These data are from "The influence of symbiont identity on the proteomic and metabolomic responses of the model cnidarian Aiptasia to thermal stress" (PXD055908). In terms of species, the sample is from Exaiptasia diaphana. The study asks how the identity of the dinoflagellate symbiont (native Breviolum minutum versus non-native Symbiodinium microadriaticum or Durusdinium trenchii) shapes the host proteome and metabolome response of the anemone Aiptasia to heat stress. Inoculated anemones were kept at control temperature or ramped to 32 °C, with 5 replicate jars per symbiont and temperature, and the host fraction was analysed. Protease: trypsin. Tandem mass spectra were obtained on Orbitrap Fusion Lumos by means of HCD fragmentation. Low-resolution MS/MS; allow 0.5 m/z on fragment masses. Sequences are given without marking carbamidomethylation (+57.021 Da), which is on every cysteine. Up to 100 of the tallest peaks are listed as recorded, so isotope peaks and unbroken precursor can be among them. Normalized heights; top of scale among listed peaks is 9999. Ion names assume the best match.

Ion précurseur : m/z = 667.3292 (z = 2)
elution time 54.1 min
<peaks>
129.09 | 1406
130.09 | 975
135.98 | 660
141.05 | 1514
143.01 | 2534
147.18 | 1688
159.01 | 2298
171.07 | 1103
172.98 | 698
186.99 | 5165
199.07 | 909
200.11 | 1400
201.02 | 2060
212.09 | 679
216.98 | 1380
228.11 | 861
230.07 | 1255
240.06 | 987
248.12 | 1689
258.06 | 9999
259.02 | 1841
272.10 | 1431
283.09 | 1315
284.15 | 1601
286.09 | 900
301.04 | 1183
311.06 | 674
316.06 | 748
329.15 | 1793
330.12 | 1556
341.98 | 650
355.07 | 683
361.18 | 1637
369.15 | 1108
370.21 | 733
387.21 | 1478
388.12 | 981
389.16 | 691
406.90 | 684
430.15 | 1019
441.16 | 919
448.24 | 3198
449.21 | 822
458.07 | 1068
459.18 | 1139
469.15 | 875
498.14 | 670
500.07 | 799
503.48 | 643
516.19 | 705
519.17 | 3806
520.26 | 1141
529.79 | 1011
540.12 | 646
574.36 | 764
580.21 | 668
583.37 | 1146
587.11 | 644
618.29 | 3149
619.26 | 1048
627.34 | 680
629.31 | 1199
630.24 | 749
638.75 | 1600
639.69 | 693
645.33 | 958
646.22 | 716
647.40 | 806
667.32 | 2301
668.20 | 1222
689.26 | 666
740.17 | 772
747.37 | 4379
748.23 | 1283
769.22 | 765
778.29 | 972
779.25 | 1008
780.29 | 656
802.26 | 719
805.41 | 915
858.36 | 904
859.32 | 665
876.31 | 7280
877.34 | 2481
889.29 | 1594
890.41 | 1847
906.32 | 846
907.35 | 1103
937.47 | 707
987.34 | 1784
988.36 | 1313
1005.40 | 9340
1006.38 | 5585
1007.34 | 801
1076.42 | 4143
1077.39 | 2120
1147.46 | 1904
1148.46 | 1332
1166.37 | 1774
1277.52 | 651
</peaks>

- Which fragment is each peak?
  129.09 = y1-H2O | 147.18 = y1 | 159.01 = a2 | 186.99 = b2 | 230.07 = a3 or y2-H2O | 240.06 = b3-H2O | 248.12 = y2 | 258.06 = b3 | 301.04 = a4 | 311.06 = b4-H2O | 329.15 = b4 | 361.18 = y3 | 430.15 = a5 or y4-H2O | 448.24 = y4 | 449.21 = y4 M+1 | 458.07 = b5 | 519.17 = y5 | 520.26 = y5 M+1 | 574.36 = y11++ | 587.11 = b6 | 618.29 = y6 | 619.26 = y6 M+1 | 747.37 = y7 | 748.23 = y7 M+1 | 858.36 = y8-H2O or a9 | 876.31 = y8 | 877.34 = y8 M+1 | 1005.40 = y9 | 1006.38 = y9 M+1 | 1076.42 = y10 | 1077.39 = y10 M+1 | 1147.46 = y11 | 1148.46 = y11 M+1

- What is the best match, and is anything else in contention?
  ADAAEEEVASLTK (0.99)

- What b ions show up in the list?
  b2, b3, b4, b5 and b6.

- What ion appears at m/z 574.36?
  m/z 574.36 is assigned as y11++, that is, the last 11 residues (AAEEEVASLTK), charge 2+.

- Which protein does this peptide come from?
  Tropomyosin (A0A913Y901), residues 36 to 48.

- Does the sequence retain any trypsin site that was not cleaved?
  There are none.